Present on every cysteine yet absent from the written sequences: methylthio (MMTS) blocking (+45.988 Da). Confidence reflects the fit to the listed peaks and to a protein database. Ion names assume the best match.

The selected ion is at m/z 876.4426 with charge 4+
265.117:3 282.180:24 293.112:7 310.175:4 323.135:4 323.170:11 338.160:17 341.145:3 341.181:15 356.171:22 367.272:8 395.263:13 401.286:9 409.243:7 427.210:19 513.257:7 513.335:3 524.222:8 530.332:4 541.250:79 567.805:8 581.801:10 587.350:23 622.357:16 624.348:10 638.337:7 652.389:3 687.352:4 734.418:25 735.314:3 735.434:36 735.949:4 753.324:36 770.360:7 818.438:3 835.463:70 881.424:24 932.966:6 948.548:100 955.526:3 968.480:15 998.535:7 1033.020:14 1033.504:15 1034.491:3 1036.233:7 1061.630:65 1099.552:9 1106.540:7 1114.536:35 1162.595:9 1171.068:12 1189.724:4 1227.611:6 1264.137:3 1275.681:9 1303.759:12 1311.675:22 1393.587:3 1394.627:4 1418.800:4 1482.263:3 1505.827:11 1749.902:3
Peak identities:
| m/z | ion |
|---|---|
| 401.286 | y3 |
| 530.332 | y4 |
| 587.350 | y5 |
| 734.418 | y6 |
| 835.463 | y7 |
| 948.548 | y8 |
| 1061.630 | y9 |
| 1189.724 | y10 |
| 1303.759 | y11 |
| 652.389 | y11²⁺ |
| 1418.800 | y12 |
| 1505.827 | y13 |
| 1749.902 | y15 |
| 932.966 | y16²⁺ |
| 968.480 | y17²⁺ |
| 1114.536 | y19²⁺ |
| 1171.068 | y20²⁺ |
| 1227.611 | y21²⁺ |
| 1311.675 | y23²⁺ |
| 356.171 | b3 |
| 427.210 | b4 |
| 541.250 | b5 |
| 753.324 | b7 |
| 881.424 | b8 |
| 1162.595 | b11 |
| 581.801 | b11²⁺ |
| 1275.681 | b12 |
| 638.337 | b12²⁺ |
| 818.438 | y7-NH3 |
| 338.160 | b3-H2O |
| 524.222 | b5-NH3 |
| 735.314 | b7-H2O |
| 513.257 | a5 |
| 265.117 | internal YE-CO |
| 282.180 | internal PAL |
| 293.112 | internal YE |
| 341.181 | internal PDK |
| 395.263 | internal PALI |
| 622.357 | internal PDKPAL |
Candidates:
- HAFANPDKPALIYEADDESDNKIITFGELLR (confidence 99%)
Monoisotopic mass: 3501.7416 Da | Intensity explained: 80% | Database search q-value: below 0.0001 | Protein match: Acetyl-coenzyme A synthetase 2 (ACS2, P52910) | Measured neutral mass: 3501.741 Da | Order taken from the database: H1-F3, P6-D7, P9-A10, Y13-E14, D17-E18, L29-R31

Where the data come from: This sample is of Saccharomyces cerevisiae origin. Conditions of this sample: material: whole cell lysate, affinity pulldown eluate; medium: YPD; time: mid-exponential phase. Proteolytic enzyme: trypsin. Measured on Q Exactive.